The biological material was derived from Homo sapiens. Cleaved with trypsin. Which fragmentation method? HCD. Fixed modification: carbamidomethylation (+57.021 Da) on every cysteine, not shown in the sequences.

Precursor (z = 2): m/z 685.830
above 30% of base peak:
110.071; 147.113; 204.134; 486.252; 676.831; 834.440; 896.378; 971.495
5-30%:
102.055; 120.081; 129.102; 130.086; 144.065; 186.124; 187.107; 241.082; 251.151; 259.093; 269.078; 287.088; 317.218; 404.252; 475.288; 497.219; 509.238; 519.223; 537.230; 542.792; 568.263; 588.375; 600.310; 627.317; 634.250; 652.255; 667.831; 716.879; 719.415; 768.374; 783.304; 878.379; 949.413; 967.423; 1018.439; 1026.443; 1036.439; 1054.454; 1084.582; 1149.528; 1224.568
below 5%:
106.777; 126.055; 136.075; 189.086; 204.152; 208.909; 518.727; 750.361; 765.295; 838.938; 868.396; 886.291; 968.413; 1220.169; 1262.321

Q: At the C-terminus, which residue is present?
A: Lysine (K).

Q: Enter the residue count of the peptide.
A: Number of residues: 12.

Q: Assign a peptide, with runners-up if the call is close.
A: (ac)-EDLHDMLASLGK
Certainty: 0.99

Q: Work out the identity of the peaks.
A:
147.11 → y1
204.13 → y2
317.22 → y3
404.25 → y4
475.29 → y5
588.38 → y6
719.42 → y7
834.44 → y8
971.50 → y9
486.25 → y9^2
1084.58 → y10
542.79 → y10^2
600.31 → y11^2
287.09 → b2
537.23 → b4
652.26 → b5
783.30 → b6
896.38 → b7
967.42 → b8
1054.45 → b9
1224.57 → b11
129.10 → y1-18
130.09 → y1-17
186.12 → y2-18
187.11 → y2-17
269.08 → b2-18
519.22 → b4-18
634.25 → b5-18
765.30 → b6-18
878.38 → b7-18
949.41 → b8-18
1036.44 → b9-18
518.73 → b9-18^2
1149.53 → b10-18
144.07 → a1
259.09 → a2
509.24 → a4
676.83 → precursor-18^2
251.15 → int LH
497.22 → int LHDM
102.06 → Imm-E
110.07 → Imm-H

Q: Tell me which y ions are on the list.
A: y1, y2, y3, y4, y5, y6, y7, y8, y9, y10 and y11.

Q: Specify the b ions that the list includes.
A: b2, b4, b5, b6, b7, b8, b9 and b11.

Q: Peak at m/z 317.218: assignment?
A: The ion observed at m/z 317.218 is y3. It represents the last 3 residues (LGK), charge 1+.